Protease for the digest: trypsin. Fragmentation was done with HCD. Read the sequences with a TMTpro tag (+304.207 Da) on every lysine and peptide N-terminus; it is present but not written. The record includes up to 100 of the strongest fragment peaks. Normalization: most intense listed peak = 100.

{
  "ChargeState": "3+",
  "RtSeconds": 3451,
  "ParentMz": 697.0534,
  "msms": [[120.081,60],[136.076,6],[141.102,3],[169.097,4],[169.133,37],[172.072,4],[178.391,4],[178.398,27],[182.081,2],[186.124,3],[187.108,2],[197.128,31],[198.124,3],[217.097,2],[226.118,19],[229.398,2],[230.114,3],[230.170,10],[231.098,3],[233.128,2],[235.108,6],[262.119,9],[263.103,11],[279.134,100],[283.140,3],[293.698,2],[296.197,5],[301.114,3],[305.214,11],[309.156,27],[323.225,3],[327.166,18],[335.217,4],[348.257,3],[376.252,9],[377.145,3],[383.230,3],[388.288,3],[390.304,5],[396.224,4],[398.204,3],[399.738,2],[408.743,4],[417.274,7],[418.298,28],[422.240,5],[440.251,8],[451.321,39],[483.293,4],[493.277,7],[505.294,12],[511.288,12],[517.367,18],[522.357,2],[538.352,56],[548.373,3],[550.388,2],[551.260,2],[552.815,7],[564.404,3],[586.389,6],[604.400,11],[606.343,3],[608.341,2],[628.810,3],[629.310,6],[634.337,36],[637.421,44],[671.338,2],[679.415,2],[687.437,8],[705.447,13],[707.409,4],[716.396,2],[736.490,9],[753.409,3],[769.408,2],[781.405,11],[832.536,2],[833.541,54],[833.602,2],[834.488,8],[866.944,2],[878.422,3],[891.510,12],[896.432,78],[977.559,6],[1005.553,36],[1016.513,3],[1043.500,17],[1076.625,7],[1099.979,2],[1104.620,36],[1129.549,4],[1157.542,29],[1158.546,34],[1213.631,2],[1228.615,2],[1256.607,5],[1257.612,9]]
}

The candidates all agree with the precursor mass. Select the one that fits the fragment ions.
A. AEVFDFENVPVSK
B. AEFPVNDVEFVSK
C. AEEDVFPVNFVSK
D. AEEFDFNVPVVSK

It is D, AEEFDFNVPVVSK.

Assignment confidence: 0.99
Marked peaks: 451.32: y1+, 538.35: y2+, 637.42: y3+, 736.49: y4+, 833.54: y5+, 417.27: y5++, 376.25: b1+, 505.29: b2+, 634.34: b3+, 781.41: b4+, 896.43: b5+, 1043.50: b6+, 1157.54: b7+, 1256.61: b8+, 878.42: b5-H2O+, 348.26: a1+, 606.34: a3+, 753.41: a4+, 1129.55: a7+, 1228.62: a8+, 296.20: internal-VPV, 377.15: internal-DFN, 383.23: internal-PVVS, 120.08: imm(F), 305.21: tag ion, 1158.55: b7+ M+1